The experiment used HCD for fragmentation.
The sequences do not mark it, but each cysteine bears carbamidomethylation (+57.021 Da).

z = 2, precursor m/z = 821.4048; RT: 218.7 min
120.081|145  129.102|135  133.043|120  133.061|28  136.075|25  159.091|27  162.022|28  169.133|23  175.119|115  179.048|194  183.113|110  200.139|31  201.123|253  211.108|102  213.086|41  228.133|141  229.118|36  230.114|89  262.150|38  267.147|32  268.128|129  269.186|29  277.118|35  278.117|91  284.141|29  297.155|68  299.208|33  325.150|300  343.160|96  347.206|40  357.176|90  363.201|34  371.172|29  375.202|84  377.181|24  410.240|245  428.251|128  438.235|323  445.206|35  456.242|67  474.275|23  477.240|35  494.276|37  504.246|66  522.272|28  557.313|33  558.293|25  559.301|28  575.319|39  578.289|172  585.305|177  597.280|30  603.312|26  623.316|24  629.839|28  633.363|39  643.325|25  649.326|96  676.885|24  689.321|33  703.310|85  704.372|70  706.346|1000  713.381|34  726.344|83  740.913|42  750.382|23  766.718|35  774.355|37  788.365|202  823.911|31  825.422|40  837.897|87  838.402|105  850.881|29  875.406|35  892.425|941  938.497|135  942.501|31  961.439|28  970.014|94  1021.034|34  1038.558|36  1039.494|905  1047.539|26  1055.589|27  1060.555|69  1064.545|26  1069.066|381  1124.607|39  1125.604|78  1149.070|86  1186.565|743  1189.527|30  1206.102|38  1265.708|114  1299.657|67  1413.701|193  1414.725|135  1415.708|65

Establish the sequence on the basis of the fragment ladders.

Neutral precursor mass: 1640.795 Da, from m/z 821.4048 at charge 2+.

From a start of water plus a proton (19.018), the y ions read from the C-terminal end:
y1 175.119: +156.101 = R
y2 262.150: +87.031 = S
y3 363.201: +101.051 = T
y4 477.240: +114.039 = N
y5 578.289: +101.049 = T
y6 649.326: +71.037 = A
y7 706.346: +57.020 = G
y8 892.425: +186.079 = W
y9 1039.494: +147.069 = F
y10 1186.565: +147.071 = F
y11 1299.657: +113.092 = L/I
y 1413.701: +114.044 = a gap consistent with N, or G + G
From the last y ion to the whole peptide (MH+): 228.10 = possibly D + L/I, or E + V, or M + P, or N + N

The b series goes from the N-terminus, and its starting value is a proton (1.007):
b2 229.118: +228.111 = possibly D + L/I, or E + V, or M + P
b 343.160: +114.042 = a gap consistent with N, or G + G
b 456.242: +113.082 = L/I
b 603.312: +147.070 = F
b 750.382: +147.070 = F

The steps fix <228.111><114.042>LFFWGATNTSR, where a mass stands for residues that they leave open. L is written for L/I.

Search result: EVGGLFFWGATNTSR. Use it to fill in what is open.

228.111 Da is EV, whose residues add up to 228.111.
114.042 Da is GG, whose residues add up to 114.043.
Calculated mass 1640.795 Da; observed 1640.795 Da.

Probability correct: 99%
What each peak is: y1+ (175.119), y2+ (262.150), y3+ (363.201), y4+ (477.240), y5+ (578.289), y6+ (649.326), y7+ (706.346), y8+ (892.425), y9+ (1039.494), y10+ (1186.565), y11+ (1299.657), y13+ (1413.701), b2+ (229.118), b4+ (343.160), b5+ (456.242), b6+ (603.312), b7+ (750.382), y7-NH3+ (689.321), y8-NH3+ (875.406), b2-H2O+ (211.108), b3-H2O+ (268.128), b4-H2O+ (325.150), b5-H2O+ (438.235), b6-H2O+ (585.305), a2+ (201.123), a5+ (428.251), a6+ (575.319), internal-GGL (228.133), internal-GAT (230.114), internal-GGLF (375.202), immonium F (120.081), immonium W (159.091)